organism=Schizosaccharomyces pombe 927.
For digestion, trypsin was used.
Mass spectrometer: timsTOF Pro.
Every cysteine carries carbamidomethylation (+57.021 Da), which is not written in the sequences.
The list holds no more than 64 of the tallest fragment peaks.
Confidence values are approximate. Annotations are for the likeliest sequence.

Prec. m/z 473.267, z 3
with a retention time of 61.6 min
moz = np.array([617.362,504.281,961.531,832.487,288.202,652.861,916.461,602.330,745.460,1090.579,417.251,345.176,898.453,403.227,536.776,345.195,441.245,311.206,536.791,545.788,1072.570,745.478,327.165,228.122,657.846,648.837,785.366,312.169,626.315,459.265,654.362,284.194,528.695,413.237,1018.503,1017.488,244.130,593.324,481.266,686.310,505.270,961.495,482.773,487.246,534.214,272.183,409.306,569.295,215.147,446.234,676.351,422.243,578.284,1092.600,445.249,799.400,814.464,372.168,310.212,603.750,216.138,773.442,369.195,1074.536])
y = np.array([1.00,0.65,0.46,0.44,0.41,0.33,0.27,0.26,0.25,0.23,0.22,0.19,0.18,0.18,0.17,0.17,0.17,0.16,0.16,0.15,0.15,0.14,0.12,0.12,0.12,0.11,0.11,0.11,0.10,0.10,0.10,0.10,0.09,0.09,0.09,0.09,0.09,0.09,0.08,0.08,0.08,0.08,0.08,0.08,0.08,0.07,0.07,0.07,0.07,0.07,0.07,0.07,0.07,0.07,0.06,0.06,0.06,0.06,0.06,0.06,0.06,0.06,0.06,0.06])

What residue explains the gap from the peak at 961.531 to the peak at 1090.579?
It works out to 129.048, which fits glutamate (E) (residue mass 129.043).

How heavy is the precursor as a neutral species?
1416.779 Da, calculated as (m/z − 1.00728) × 3.

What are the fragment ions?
[(288.202, "y2"), (403.227, "y3"), (504.281, "y4"), (617.362, "y5"), (745.460, "y6"), (832.487, "y7"), (961.531, "y8"), (481.266, "y8++"), (1090.579, "y9"), (545.788, "y9++"), (602.330, "y10++"), (652.861, "y11++"), (487.246, "y4-NH3"), (244.130, "y4-NH3++"), (814.464, "y7-H2O"), (1072.570, "y9-H2O"), (536.791, "y9-H2O++"), (593.324, "y10-H2O++"), (310.212, "b3-H2O"), (327.165, "ESK-H2O internal"), (345.176, "ESK internal")]

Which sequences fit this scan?
LTLEESKLTDLR [99%]

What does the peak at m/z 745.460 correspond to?
The identity of the m/z 745.460 peak is y6: the last 6 residues (KLTDLR), charge 1+.